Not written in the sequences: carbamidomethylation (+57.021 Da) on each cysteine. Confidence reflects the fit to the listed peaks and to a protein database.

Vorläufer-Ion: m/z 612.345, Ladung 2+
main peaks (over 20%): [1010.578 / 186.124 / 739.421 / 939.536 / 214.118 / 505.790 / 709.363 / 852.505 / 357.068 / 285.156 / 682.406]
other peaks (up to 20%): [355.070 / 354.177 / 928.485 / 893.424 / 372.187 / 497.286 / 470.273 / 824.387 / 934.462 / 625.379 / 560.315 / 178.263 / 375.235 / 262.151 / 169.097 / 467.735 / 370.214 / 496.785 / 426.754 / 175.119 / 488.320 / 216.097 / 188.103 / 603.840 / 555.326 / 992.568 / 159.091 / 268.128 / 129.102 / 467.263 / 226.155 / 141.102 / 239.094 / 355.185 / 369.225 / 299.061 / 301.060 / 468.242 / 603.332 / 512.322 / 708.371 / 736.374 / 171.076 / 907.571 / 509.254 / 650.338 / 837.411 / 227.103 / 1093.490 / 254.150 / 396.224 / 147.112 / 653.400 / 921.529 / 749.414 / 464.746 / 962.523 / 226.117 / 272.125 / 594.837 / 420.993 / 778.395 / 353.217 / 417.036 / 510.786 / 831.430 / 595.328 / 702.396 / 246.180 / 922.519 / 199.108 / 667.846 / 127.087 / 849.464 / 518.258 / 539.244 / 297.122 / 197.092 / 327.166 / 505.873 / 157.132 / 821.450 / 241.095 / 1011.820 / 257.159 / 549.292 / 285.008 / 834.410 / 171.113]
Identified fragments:
- 175.119: y1
- 262.151: y2
- 375.235: y3
- 488.320: y4
- 625.379: y5
- 682.406: y6
- 739.421: y7
- 370.214: y7^2+
- 852.505: y8
- 426.754: y8^2+
- 939.536: y9
- 470.273: y9^2+
- 1010.578: y10
- 505.790: y10^2+
- 555.326: y11^2+
- 214.118: b2
- 285.156: b3
- 372.187: b4
- 736.374: b8
- 849.464: b9
- 921.529: y9-18
- 922.519: y9-17
- 992.568: y10-18
- 496.785: y10-18^2+
- 197.092: b2-17
- 268.128: b3-17
- 354.177: b4-18
- 467.263: b5-18
- 468.242: b5-17
- 186.124: a2
- 257.159: a3
- 171.113: internal VA
Top candidate: NVASLGGHIISR (prob. 99%)
Mods: none
Chemical formula: C52H90N18O16
Monoisotopic mass: 1222.6782 Da
Matched intensity: 66%
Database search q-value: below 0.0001
Source protein: Aldehyde oxidase 3 (Aox3, G3X982)
Residues: 351-362
Species: Mus musculus
Neutral mass: 1222.675 Da
Stretches of unproven order: none
Probable second peptide in the scan: NTWDPDQPPR [z=2] - b2 216.097, y3 369.225, y4 497.286, y6 709.363, y7 824.387

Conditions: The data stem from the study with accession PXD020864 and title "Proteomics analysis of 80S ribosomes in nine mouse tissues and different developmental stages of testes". Derived from Mus musculus. Sample details: material: liver; time: adult; extract: 80S ribosome (monosome) proteins. Protein cleavage by trypsin. Spectra from Orbitrap Fusion Lumos, fragmentation method HCD.